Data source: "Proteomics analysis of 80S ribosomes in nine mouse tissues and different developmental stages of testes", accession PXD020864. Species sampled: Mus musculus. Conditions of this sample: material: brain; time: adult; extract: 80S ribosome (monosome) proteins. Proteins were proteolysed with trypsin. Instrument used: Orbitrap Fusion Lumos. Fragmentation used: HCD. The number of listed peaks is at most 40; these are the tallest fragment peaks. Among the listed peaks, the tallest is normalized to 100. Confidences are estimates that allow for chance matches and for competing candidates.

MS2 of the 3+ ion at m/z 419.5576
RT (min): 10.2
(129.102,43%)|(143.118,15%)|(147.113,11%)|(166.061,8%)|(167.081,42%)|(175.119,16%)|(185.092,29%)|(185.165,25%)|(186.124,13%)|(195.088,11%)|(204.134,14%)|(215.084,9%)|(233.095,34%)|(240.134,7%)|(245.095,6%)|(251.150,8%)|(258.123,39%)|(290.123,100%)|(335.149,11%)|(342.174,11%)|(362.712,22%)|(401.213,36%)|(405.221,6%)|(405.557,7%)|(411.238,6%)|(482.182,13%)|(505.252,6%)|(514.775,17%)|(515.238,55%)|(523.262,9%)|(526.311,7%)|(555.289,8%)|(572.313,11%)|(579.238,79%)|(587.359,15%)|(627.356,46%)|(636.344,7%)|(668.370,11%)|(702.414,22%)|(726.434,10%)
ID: none found
Observed mass: 1255.651 Da